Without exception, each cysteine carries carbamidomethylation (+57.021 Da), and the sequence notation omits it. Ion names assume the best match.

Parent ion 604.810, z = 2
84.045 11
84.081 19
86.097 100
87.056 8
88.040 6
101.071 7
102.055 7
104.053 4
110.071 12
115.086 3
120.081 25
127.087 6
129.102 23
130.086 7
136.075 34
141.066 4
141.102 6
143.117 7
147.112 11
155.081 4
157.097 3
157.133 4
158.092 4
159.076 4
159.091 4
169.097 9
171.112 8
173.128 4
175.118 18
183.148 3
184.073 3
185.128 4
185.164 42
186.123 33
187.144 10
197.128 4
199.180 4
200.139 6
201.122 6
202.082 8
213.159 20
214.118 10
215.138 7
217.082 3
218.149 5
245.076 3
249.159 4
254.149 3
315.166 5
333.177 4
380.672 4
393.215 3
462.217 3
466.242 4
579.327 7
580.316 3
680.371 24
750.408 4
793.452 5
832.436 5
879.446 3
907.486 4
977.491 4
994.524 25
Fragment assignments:
- 147.112: y1
- 218.149: y2
- 333.177: y3
- 462.217: y4
- 832.436: y8
- 214.118: b2
- 129.102: y1-H2O
- 130.086: y1-NH3
- 200.139: y2-H2O
- 201.122: y2-NH3
- 315.166: y3-H2O
- 977.491: y9-H2O
- 87.056: a1
- 186.123: a2
- 84.045: imm E-H2O
- 84.081: imm K-NH3
- 86.097: imm L/I
- 88.040: imm D
- 102.055: imm E
- 136.075: imm Y
Peptide: NVYSGLIEDAK, confident
Modified residues: none; Formula: C53H85N13O19; Monoisotopic mass: 1207.6085 Da; Matched intensity: 47%; Bonds covered: 6 of 10; Organism: Phaeocystis antarctica; Neutral mass: 1207.605 Da; Stretches of unproven order: N1-V2, S4-I7
Another precursor seems to contribute: VLSNITLQYR, 2+, precursor 603.85. Ions: y1 175.118, b2 213.159, y3 466.242, y4 579.327, y5 680.371, y6 793.452, y8 994.524

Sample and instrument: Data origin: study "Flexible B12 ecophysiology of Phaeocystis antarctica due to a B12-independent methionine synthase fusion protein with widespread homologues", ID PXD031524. Species: Phaeocystis antarctica. Protease for the digest: trypsin. The instrument used was Q Exactive.